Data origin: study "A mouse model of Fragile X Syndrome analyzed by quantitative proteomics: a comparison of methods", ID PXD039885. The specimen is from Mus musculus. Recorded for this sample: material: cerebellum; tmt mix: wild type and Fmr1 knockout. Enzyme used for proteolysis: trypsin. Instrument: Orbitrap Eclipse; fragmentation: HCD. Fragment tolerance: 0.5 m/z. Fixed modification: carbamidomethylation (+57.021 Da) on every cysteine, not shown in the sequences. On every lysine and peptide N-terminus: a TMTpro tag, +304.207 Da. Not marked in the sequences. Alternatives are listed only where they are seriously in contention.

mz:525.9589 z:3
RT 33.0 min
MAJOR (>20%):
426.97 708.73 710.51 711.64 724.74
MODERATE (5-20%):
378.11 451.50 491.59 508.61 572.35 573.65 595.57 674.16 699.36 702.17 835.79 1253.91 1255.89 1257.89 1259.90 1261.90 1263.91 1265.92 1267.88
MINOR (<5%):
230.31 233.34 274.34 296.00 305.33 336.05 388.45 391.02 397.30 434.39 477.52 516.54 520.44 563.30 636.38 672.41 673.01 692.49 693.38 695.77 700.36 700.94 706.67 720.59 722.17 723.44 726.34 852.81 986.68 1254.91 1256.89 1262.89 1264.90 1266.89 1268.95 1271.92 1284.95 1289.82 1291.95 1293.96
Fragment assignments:
mz,ion
451.50,y1 +K
508.61,y2 +G
595.57,y3 +S
724.74,y4 +E
986.68,y6 +FD
296.00,b2++ +ER
852.81,b4 +FD
426.97,b4++
720.59,b3-NH3
Sequence: ERFDESGK
Posterior probability: 0.99
PTMs: only the fixed ones; Formula: C56[13C]14H112N14[15N]4O22; Theoretical neutral mass: 1574.8550 Da; Cleavages seen: 5 of 7; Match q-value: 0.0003